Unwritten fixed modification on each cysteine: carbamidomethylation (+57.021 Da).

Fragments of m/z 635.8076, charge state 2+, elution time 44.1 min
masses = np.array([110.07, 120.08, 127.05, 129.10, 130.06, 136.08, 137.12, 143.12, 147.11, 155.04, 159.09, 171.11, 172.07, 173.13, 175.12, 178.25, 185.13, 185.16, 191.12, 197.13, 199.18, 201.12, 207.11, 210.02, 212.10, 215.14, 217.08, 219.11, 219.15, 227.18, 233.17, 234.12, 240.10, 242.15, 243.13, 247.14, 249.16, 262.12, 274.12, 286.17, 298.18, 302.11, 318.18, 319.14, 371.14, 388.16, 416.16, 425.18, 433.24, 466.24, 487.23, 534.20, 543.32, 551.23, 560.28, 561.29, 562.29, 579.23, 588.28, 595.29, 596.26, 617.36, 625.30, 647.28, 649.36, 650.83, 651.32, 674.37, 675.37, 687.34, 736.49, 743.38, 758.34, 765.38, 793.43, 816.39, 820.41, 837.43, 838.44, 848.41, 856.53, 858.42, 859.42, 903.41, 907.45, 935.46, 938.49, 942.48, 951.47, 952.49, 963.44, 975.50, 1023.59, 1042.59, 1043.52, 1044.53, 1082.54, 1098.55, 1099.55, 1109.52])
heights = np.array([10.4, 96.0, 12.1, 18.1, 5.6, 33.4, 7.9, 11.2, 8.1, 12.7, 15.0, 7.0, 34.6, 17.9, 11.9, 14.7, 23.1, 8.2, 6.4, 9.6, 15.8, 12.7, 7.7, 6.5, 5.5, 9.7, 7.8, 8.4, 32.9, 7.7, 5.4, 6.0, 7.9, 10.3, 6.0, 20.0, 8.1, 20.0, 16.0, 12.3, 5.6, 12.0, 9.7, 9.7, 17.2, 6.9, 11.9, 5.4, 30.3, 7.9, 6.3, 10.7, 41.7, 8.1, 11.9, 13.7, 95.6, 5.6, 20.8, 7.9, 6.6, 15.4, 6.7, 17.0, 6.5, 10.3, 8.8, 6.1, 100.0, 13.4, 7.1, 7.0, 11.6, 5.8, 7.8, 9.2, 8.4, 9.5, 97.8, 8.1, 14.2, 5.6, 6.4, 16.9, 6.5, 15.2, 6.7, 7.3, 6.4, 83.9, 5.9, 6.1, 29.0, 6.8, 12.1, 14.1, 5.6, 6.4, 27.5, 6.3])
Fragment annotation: 675.37 y5; 838.44 y6; 120.08 imm(F); 562.29 y4; 952.49 y7; 172.07 b2; 136.08 imm(Y); 433.24 y3; 1099.55 y8; 185.13 y1; 262.12 NF internal; 155.04 b2-NH3; 286.17 y2; 302.11 b3-NH3; 416.16 b4-NH3; 215.14 IE-CO internal; 319.14 b3; 243.13 IE internal; 234.12 NF-CO internal; 425.18 FNY internal
Matches:
1) GNFNYIEFTR[+10.0083]: 99%
Modified residues: a heavy SILAC label on R10 | Molecular formula: C52[13C]6H81N11[15N]4O17 | Share of listed intensity explained: 46% | Backbone bonds with an ion: 8 of 9 | Neutral mass: 1269.601 Da

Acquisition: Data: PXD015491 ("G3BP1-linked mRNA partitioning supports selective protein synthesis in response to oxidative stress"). Source species: Homo sapiens. Recorded for this sample: strain: PC-3; material: cells; extract: streptavidin pull-down of APEX-biotinylated proteins; silac mix: light empty-vector APEX control and heavy APEX-G3BP1. Digestion: trypsin. For these measurements the instrument was Orbitrap Fusion Lumos and fragmentation was done by HCD.